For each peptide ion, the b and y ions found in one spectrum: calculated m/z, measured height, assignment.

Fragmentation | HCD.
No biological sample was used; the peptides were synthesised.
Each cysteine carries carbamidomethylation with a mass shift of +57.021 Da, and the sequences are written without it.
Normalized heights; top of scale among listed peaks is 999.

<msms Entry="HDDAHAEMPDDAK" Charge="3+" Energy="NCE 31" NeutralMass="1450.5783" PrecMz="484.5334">
<mz_values>147.113 218.150 253.093 273.132 288.612 324.130 333.177 338.652 368.120 388.652 439.157 448.204 454.172 502.698 507.221 542.740 545.257 560.212 576.216 600.253 617.725 647.253 653.244 657.767 676.297 776.296 805.340 876.377 907.336 1013.436</mz_values>
<intensity_values>255 562 101 31 796 360 136 10 176 999 470 33 223 10 48 43 493 78 171 19 207 99 10 63 202 188 124 171 180 9</intensity_values>
<assignment>"y(1)" "y(2)" "b(2)" "y(5)^2+" "b(5)^2+" "b(6)^2+" "y(3)" "y(6)^2+" "b(3)" "b(7)^2+" "b(4)" "y(4)" "b(8)^2+" "b(9)^2+" "y(9)^2+" "y(10)^2+" "y(5)" "b(10)^2+" "b(5)" "y(11)^2+" "b(11)^2+" "b(6)" "b(12)^2+" "y(12)^2+" "y(6)" "b(7)" "y(7)" "y(8)" "b(8)" "y(9)"</assignment>
</msms>

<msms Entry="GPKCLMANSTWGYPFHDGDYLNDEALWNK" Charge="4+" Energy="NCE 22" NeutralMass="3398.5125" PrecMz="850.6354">
<mz_values>147.113 261.156 283.176 379.688 436.710 438.217 443.207 447.235 480.225 495.238 530.749 551.780 556.291 560.319 623.789 631.356 633.312 652.300 687.332 712.309 719.336 733.831 758.369 760.399 780.683 814.366 842.372 843.377 845.379 872.412 875.426 880.714 881.391 923.728 924.421 947.407 959.444 967.439 989.469 1048.971 1060.491 1067.959 1077.482 1102.553 1149.491 1170.521 1206.033 1221.045 1246.571 1264.561 1303.592 1321.583 1357.101 1420.608 1437.664 1552.691</mz_values>
<intensity_values>33 163 37 14 59 12 20 177 75 74 106 49 66 121 102 179 16 42 119 21 13 52 134 180 115 57 456 13 79 106 228 39 36 21 27 26 160 472 385 213 197 125 999 61 224 724 110 159 27 89 21 43 15 19 22 19</intensity_values>
<assignment>"y(1)" "y(2)" "b(3)" "b(7)^2+" "b(8)^2+" "y(7)^2+" "b(4)" "y(3)" "b(9)^2+" "y(8)^2+" "b(10)^2+" "y(9)^2+" "b(5)" "y(4)" "b(11)^2+" "y(5)" "y(10)^2+" "b(12)^2+" "b(6)" "b(19)^3+" "y(12)^2+" "b(13)^2+" "b(7)" "y(6)" "y(19)^3+" "y(20)^3+" "b(22)^3+" "y(21)^3+" "y(14)^2+" "b(8)" "y(7)" "b(23)^3+" "y(22)^3+" "b(24)^3+" "b(16)^2+" "b(25)^3+" "b(9)" "y(16)^2+" "y(8)" "y(17)^2+" "b(10)" "b(19)^2+" "y(18)^2+" "y(9)" "b(20)^2+" "y(19)^2+" "b(21)^2+" "y(20)^2+" "b(11)" "y(21)^2+" "b(12)" "y(22)^2+" "y(23)^2+" "b(25)^2+" "y(12)" "y(13)"</assignment>
</msms>

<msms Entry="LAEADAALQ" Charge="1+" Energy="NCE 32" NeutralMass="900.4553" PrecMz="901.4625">
<mz_values>147.076 185.128 260.160 314.171 331.198 385.208 402.235 500.235 517.262 571.272 588.299 642.309 755.393</mz_values>
<intensity_values>411 558 464 480 63 380 67 589 8 999 16 647 51</intensity_values>
<assignment>"y(1)" "b(2)" "y(2)" "b(3)" "y(3)" "b(4)" "y(4)" "b(5)" "y(5)" "b(6)" "y(6)" "b(7)" "b(8)"</assignment>
</msms>

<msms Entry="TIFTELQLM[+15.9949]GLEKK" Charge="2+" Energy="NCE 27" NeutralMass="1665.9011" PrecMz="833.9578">
<mz_values>147.113 215.139 362.207 592.298 653.358 721.391 726.892 946.524 962.534 1075.618 1204.661 1452.777</mz_values>
<intensity_values>350 900 322 245 436 252 999 350 395 591 436 329</intensity_values>
<assignment>"y(1)" "b(2)" "b(3)" "b(5)" "y(11)^2+" "y(6)" "y(12)^2+" "b(8)" "y(8)" "y(9)" "y(10)" "y(12)"</assignment>
</msms>

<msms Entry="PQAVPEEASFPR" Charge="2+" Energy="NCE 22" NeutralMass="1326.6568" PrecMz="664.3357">
<mz_values>226.119 272.172 297.156 396.224 419.240 466.727 493.277 506.272 516.261 577.309 615.809 622.320 706.352 751.362 822.399 835.394 909.431 932.447 1031.516 1056.500 1102.553 1230.611</mz_values>
<intensity_values>176 18 208 649 9 20 7 8 6 19 36 7 16 10 3 12 2 999 89 10 236 9</intensity_values>
<assignment>"b(2)" "y(2)" "b(3)" "b(4)" "y(3)" "y(8)^2+" "b(5)" "y(4)" "y(9)^2+" "y(5)" "y(11)^2+" "b(6)" "y(6)" "b(7)" "b(8)" "y(7)" "b(9)" "y(8)" "y(9)" "b(10)" "y(10)" "y(11)"</assignment>
</msms>

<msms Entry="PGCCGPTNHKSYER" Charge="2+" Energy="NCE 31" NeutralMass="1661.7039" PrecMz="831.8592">
<mz_values>175.119 304.162 315.112 467.225 467.230 475.143 532.164 554.257 674.807 682.352 754.822 783.333 819.411 844.308 933.454 981.367 1034.501 1109.462 1131.554 1188.576 1348.606 1488.599</mz_values>
<intensity_values>428 110 416 159 159 277 175 832 179 334 582 999 423 133 195 265 102 338 622 691 307 95</intensity_values>
<assignment>"y(1)" "y(2)" "b(3)" "y(3)" "y(7)^2+" "b(4)" "b(5)" "y(4)" "y(11)^2+" "y(5)" "y(12)^2+" "y(13)^2+" "y(6)" "b(8)" "y(7)" "b(9)" "y(8)" "b(10)" "y(9)" "y(10)" "y(11)" "b(13)"</assignment>
</msms>

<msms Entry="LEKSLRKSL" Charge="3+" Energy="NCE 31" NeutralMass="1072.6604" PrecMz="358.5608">
<mz_values>132.102 219.134 243.134 347.229 352.227 416.274 428.274 471.790 480.795 503.330 616.414 703.446 831.541</mz_values>
<intensity_values>68 66 56 41 59 154 10 223 122 129 145 999 28</intensity_values>
<assignment>"y(1)" "y(2)" "b(2)" "y(3)" "y(6)^2+" "y(7)^2+" "b(7)^2+" "b(8)^2+" "y(8)^2+" "y(4)" "y(5)" "y(6)" "y(7)"</assignment>
</msms>

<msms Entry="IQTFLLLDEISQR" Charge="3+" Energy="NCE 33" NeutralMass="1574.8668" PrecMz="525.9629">
<mz_values>175.119 242.150 303.178 343.198 390.210 490.266 503.294 603.350 632.336 716.434 747.363 860.447</mz_values>
<intensity_values>373 158 75 90 916 152 571 346 523 197 999 295</intensity_values>
<assignment>"y(1)" "b(2)" "y(2)" "b(3)" "y(3)" "b(4)" "y(4)" "b(5)" "y(5)" "b(6)" "y(6)" "y(7)"</assignment>
</msms>

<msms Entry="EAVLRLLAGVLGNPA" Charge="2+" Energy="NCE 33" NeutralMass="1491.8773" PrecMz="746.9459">
<mz_values>187.108 201.087 300.155 301.151 358.172 413.239 462.287 471.256 511.821 569.341 596.874 627.346 646.906 682.425 702.422 795.509 866.546 923.567 924.551 1022.636 1080.652 1135.720 1192.741 1193.736 1306.784</mz_values>
<intensity_values>999 21 14 42 16 10 16 23 15 33 5 4 4 20 13 64 65 110 31 196 7 84 97 53 313</intensity_values>
<assignment>"y(2)" "b(2)" "b(3)" "y(3)" "y(4)" "b(4)" "b(9)^2+" "y(5)" "b(10)^2+" "b(5)" "b(12)^2+" "y(7)" "y(13)^2+" "b(6)" "b(14)^2+" "b(7)" "b(8)" "b(9)" "y(10)" "b(10)" "y(11)" "b(11)" "b(12)" "y(12)" "b(13)"</assignment>
</msms>

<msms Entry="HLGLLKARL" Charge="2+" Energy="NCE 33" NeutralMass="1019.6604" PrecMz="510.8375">
<mz_values>132.102 251.150 308.172 359.240 421.256 442.308 445.290 487.335 600.419 713.503 770.525 883.609</mz_values>
<intensity_values>50 566 47 33 36 37 45 64 108 40 999 333</intensity_values>
<assignment>"y(1)" "b(2)" "b(3)" "y(3)" "b(4)" "y(8)^2+" "b(8)^2+" "y(4)" "y(5)" "y(6)" "y(7)" "y(8)"</assignment>
</msms>